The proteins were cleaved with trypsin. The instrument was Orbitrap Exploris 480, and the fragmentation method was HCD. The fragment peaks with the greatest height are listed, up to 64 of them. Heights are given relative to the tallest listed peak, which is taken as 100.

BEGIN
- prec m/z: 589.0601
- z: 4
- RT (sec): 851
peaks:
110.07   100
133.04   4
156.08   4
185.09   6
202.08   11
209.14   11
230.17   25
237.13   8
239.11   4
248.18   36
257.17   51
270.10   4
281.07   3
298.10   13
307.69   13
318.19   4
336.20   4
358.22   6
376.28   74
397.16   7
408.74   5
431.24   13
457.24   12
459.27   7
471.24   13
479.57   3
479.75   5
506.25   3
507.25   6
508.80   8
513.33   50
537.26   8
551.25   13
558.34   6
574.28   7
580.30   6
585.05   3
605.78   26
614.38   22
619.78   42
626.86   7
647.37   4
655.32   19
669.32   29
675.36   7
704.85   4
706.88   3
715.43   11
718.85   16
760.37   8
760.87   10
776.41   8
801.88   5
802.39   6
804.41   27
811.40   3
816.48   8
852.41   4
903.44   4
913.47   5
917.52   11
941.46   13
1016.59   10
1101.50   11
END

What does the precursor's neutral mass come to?
2352.211 Da, obtained as 4 × (m/z − 1.00728).

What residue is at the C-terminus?
Lysine [K].

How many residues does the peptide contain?
A total of 16 residues.

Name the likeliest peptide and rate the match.
(+229.16)-NSPFEHC(+57.02)HVVTTTTHK(+229.16) (99%)

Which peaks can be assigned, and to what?
immonium H = 110.07, immonium C(cam) = 133.04, int. SP = 185.09, int. HV-CO = 209.14, tag ion = 230.17, int. HV = 237.13, int. TH = 239.11, y2++ = 257.17, int. HC(+57.02)-CO = 270.10, int. HC(+57.02) = 298.10, y3++ = 307.69, int. HVV = 336.20, y4++ = 358.22, y1 = 376.28, int. C(+57.02)HV = 397.16, y5++ = 408.74, b2 = 431.24, y6++ = 459.27, b6++ = 471.24, b10+++ = 479.57, y7++ = 508.80, y2 = 513.33, b7++ = 551.25, y8++ = 558.34, y3 = 614.38, b8++ = 619.78, y9++ = 626.86, a4 = 647.37, b9++ = 669.32, b4 = 675.36, y10++ = 706.88, y4 = 715.43, b10++ = 718.85, b11-H2O++ = 760.37, b11-H2O++ iso1 = 760.87, a5 = 776.41, b5 = 804.41, y5 = 816.48, y13++ = 913.47, y6 = 917.52, b6 = 941.46, y7 = 1016.59, b7 = 1101.50

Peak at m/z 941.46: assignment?
Ion b6 is the peak at m/z 941.46: the first 6 residues (NSPFEH), charge 1+.